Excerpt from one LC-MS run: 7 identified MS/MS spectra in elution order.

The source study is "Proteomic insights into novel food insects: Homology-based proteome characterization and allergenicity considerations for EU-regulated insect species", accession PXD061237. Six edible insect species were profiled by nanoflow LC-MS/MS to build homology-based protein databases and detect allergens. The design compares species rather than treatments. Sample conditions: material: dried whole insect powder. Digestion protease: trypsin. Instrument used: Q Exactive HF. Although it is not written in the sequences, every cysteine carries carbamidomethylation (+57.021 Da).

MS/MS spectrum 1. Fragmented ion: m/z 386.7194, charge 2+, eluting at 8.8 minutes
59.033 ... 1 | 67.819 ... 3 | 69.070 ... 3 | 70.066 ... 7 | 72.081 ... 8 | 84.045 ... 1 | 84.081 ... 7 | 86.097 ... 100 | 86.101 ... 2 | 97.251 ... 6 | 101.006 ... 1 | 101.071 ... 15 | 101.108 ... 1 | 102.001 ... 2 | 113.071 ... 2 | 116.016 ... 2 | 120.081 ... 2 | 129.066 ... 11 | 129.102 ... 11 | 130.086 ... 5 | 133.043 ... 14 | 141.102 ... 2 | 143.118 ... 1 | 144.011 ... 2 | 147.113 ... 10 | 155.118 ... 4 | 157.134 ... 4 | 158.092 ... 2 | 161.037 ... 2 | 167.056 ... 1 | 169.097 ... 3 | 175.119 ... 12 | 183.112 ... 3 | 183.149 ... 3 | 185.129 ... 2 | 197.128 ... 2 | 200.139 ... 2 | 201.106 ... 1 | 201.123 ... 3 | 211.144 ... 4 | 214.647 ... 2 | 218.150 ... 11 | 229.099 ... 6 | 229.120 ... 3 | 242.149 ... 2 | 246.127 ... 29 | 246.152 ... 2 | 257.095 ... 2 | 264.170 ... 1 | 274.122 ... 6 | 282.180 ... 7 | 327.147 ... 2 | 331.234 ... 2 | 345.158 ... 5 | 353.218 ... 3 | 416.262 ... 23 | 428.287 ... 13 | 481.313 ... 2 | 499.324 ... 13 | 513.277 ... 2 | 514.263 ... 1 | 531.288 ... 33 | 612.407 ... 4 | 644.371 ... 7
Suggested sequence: GAIDGLAR
Conf.: almost certain, 99%
Modified residues: none
Monoisotopic mass: 771.4239 Da
Explained intensity: 49%
From protein: Myosin heavy chain isoform B (Mhc, A0A1B1NJ74)
Location: 1238-1245
Marked peaks:
- 86.10: immonium L/I
- 101.07: a2
- 129.07: b2
- 157.13: int(AI-28)
- 158.09: y1-17
- 175.12: y1
- 185.13: int(AI)
- 201.12: int(ID-28)
- 229.12: int(ID)
- 242.15: b3
- 416.26: y4
- 513.28: y5-18
- 514.26: y5-17
- 531.29: y5
- 644.37: y6

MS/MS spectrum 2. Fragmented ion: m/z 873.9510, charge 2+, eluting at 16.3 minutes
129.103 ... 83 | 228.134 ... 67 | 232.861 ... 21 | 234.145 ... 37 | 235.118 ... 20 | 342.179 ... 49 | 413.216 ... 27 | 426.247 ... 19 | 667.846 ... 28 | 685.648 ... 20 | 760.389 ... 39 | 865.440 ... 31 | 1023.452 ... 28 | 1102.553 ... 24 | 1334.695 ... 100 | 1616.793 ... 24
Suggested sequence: VQNAPHNFDFSKKSK
Conf.: highly likely, 90%
Modified residues: none
Monoisotopic mass: 1745.8849 Da
Explained intensity: 82%
From protein: Vitellogenin A (VgA, A0A1L5LBJ0)
Location: 1316-1330
Marked peaks:
- 129.10: y1-18
- 228.13: b2
- 234.15: y2
- 235.12: int(PH)
- 342.18: b3
- 413.22: b4
- 667.85: y11^2
- 760.39: y13^2
- 865.44: prec-17^2
- 1023.45: b9
- 1334.70: y11

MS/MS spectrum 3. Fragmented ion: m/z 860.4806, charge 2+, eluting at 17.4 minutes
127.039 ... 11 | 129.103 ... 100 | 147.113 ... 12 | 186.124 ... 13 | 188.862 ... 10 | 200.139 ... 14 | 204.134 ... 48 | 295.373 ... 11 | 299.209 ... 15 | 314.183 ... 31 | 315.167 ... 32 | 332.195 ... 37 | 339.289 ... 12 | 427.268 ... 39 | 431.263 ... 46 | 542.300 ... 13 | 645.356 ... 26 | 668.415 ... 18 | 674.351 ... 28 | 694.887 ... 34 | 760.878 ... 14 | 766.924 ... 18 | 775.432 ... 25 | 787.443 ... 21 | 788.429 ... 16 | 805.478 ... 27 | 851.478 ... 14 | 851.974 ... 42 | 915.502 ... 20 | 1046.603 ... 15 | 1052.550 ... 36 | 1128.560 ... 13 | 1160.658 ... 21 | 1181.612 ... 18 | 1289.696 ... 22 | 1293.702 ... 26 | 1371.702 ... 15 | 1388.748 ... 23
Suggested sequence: VAKQLQHQLNEVQGK
Conf.: almost certain, 99%
Modified residues: none
Monoisotopic mass: 1718.9428 Da
Explained intensity: 89%
From protein: Myosin heavy chain isoform L (Mhc, A0A1B1NJ80)
Location: 1255-1269
Marked peaks:
- 129.10: y1-18
- 147.11: y1
- 186.12: y2-18
- 200.14: int(AK)
- 204.13: y2
- 299.21: b3
- 314.18: y3-18
- 315.17: y3-17
- 332.20: y3
- 427.27: b4
- 431.26: y4
- 542.30: y5-18
- 645.36: b11^2
- 668.42: b6
- 674.35: y6
- 694.89: b12^2
- 766.92: y13-17^2
- 775.43: y13^2
- 787.44: y7
- 788.43: b7-17
- 805.48: b7
- 851.48: prec-18^2
- 851.97: prec-17^2
- 915.50: y8
- 1046.60: b9
- 1052.55: y9
- 1160.66: b10
- 1289.70: b11
- 1293.70: y11
- 1388.75: b12

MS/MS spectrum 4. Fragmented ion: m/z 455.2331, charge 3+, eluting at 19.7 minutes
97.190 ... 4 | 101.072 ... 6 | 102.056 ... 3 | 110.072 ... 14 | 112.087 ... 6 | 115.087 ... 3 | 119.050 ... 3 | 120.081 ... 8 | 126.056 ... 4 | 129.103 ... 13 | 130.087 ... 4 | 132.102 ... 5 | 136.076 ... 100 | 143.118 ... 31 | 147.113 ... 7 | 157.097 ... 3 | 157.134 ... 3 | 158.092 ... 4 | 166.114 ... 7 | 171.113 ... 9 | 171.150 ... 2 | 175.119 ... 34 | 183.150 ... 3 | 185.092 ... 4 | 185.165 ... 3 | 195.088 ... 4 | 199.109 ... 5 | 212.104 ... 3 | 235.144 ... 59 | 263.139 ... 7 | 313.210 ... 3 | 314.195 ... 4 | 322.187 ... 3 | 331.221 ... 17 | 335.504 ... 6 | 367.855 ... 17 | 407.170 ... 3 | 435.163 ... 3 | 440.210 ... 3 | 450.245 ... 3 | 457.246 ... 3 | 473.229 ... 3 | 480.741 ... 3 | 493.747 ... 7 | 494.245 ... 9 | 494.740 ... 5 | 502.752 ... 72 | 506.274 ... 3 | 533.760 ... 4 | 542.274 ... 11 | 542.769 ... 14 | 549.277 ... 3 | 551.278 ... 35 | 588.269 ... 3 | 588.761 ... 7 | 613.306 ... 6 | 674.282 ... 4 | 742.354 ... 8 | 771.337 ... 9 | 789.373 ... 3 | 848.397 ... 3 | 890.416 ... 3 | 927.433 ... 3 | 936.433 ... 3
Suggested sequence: YVPPTCSLDRR
Conf.: almost certain, 99%
Modified residues: only the fixed ones
Monoisotopic mass: 1362.6714 Da
Explained intensity: 68%
From protein: Vitellogenin A (VgA, A0A1L5LBJ0)
Location: 1001-1011
Marked peaks:
- 112.09: immonium R-17
- 136.08: immonium Y
- 158.09: y1-17
- 166.11: y2^2
- 171.11: int(PT-28)
- 175.12: y1
- 199.11: int(PT)
- 235.14: a2
- 263.14: b2
- 313.21: y2-18
- 314.20: y2-17
- 331.22: y2
- 335.50: y8^3
- 367.86: y9^3
- 457.25: b4
- 493.75: y8-18^2
- 494.25: y8-18^2 isotope
- 502.75: y8^2
- 542.27: y9-18^2
- 542.77: y9-17^2
- 551.28: y9^2
- 674.28: int(PTCSLD)
- 789.37: y6-17
- 890.42: y7-17

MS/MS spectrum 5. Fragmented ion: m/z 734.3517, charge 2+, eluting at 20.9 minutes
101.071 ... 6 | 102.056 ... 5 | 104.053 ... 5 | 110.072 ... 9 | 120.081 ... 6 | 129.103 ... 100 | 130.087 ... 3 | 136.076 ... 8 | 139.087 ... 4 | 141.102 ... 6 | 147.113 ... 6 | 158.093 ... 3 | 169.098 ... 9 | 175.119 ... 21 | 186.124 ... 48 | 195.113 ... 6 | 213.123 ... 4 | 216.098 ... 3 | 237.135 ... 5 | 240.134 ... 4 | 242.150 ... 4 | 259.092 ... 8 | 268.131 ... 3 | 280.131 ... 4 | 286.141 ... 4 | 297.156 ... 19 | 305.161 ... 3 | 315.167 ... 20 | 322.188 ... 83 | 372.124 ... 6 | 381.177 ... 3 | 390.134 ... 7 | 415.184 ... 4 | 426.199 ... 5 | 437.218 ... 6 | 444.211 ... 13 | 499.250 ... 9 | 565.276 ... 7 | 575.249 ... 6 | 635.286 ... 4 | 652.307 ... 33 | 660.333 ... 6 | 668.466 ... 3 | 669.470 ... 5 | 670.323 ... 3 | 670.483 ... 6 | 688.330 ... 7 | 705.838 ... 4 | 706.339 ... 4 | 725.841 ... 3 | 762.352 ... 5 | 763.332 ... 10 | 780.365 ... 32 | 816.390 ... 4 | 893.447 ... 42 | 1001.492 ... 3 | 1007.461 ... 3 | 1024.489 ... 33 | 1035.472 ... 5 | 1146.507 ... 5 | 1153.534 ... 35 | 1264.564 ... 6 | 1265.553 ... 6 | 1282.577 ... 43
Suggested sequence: GKEEMLQSQDFR
Conf.: almost certain, 99%
Modified residues: none
Monoisotopic mass: 1466.6824 Da
Explained intensity: 73%
Marked peaks:
- 101.07: immonium Q
- 102.06: immonium E
- 104.05: immonium M
- 120.08: immonium F
- 158.09: y1-17
- 169.10: b2-17
- 175.12: y1
- 186.12: b2
- 216.10: int(QS)
- 242.15: int(LQ)
- 259.09: int(EE)
- 297.16: b3-18
- 305.16: y2-17
- 315.17: b3
- 322.19: y2
- 372.12: int(EEM-18)
- 390.13: int(EEM)
- 426.20: b4-18
- 437.22: y3
- 444.21: b4
- 565.28: y4
- 575.25: b5
- 635.29: y5-17
- 652.31: y5
- 670.32: b6-18
- 688.33: b6
- 705.84: y11^2
- 706.34: y11^2 isotope
- 725.84: prec-17^2
- 762.35: y6-18
- 763.33: y6-17
- 780.37: y6
- 816.39: b7
- 893.45: y7
- 1007.46: y8-17
- 1024.49: y8
- 1146.51: b10
- 1153.53: y9
- 1264.56: y10-18
- 1265.55: y10-17
- 1282.58: y10

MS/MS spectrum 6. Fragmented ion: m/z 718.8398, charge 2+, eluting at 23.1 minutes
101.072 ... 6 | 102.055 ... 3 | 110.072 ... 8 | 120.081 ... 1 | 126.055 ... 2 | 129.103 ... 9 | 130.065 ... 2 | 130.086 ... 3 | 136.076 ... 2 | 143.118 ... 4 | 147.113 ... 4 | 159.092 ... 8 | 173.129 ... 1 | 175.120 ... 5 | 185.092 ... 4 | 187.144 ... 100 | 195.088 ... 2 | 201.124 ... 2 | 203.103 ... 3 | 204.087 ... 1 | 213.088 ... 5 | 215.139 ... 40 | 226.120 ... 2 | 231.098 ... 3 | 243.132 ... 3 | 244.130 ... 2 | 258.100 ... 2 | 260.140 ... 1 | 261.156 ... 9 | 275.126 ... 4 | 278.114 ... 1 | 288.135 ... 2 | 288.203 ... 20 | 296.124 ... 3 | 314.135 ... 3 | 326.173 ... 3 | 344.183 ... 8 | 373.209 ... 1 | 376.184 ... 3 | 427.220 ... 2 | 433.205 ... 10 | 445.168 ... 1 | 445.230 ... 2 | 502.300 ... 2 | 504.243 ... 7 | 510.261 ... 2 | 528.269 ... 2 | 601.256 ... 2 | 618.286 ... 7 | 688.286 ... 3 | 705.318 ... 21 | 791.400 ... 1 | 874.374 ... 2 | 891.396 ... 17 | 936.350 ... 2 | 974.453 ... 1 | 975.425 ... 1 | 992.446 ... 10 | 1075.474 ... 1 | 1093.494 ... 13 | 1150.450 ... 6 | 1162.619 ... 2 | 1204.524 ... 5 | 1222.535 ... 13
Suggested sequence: TLETTWSNAGDNK
Conf.: almost certain, 99%
Modified residues: none
Monoisotopic mass: 1435.6579 Da
Explained intensity: 79%
From protein: Apolipophorins (Q9U943)
Location: 1784-1796
Marked peaks:
- 102.06: immonium E
- 129.10: y1-18
- 130.09: y1-17
- 147.11: y1
- 159.09: immonium W
- 185.09: int(TT-18)
- 187.14: a2
- 203.10: int(TT)
- 213.09: int(ET-18)
- 215.14: b2
- 231.10: int(ET)
- 243.13: int(LE)
- 244.13: y2-17
- 260.14: int(TW-28)
- 261.16: y2
- 288.14: int(TW)
- 326.17: b3-18
- 344.18: b3
- 376.18: y3
- 427.22: b4-18
- 433.21: y4
- 445.23: b4
- 504.24: y5
- 528.27: b5-18
- 601.26: y6-17
- 618.29: y6
- 688.29: y7-17
- 705.32: y7
- 874.37: y8-17
- 891.40: y8
- 975.43: y9-17
- 992.45: y9
- 1075.47: y10-18
- 1093.49: y10
- 1204.52: y11-18
- 1222.54: y11

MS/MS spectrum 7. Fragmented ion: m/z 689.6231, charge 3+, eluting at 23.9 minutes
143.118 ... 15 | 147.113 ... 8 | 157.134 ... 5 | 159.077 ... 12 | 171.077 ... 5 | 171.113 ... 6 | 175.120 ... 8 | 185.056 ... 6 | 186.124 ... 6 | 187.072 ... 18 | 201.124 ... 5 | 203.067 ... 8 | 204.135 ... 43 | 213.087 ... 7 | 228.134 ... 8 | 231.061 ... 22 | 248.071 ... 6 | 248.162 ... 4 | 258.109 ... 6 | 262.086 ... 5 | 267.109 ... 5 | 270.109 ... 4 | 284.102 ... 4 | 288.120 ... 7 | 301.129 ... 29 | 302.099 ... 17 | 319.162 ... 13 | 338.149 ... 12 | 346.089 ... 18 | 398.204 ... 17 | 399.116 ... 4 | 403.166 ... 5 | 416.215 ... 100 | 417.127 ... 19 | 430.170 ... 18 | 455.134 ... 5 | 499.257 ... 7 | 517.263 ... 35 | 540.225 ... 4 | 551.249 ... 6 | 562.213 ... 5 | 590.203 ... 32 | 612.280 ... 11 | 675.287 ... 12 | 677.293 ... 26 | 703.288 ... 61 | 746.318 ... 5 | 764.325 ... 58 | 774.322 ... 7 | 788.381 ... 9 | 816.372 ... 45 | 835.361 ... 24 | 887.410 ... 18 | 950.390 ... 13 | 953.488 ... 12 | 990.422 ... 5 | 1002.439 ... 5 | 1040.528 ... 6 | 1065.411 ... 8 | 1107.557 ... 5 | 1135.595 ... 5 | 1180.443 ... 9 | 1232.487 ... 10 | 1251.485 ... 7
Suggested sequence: YHECLLADDDASCTPDGK
Conf.: almost certain, 99%
Modified residues: only the fixed ones
Monoisotopic mass: 2065.8357 Da
Explained intensity: 82%
Marked peaks:
- 147.11: y1
- 159.08: int(AS)
- 186.12: y2-18
- 187.07: int(AD)
- 203.07: int(DD-28)
- 204.14: y2
- 213.09: int(PD)
- 231.06: int(DD)
- 248.07: int(SC)
- 262.09: int(CT)
- 267.11: int(HE)
- 270.11: int(PDG)
- 301.13: b2
- 302.10: int(ADD)
- 319.16: y3
- 346.09: int(DDD)
- 398.20: y4-18
- 403.17: int(ECL)
- 416.22: y4
- 417.13: int(ADDD)
- 430.17: b3
- 499.26: y5-18
- 517.26: y5
- 540.23: int(HECL)
- 562.21: a4
- 590.20: b4
- 677.29: y6
- 703.29: b5
- 746.32: y7-18
- 764.33: y7
- 788.38: a6
- 816.37: b6
- 835.36: y8
- 887.41: b7
- 950.39: y9
- 1002.44: b8
- 1065.41: y10
- 1180.44: y11
- 1232.49: b10
- 1251.49: y12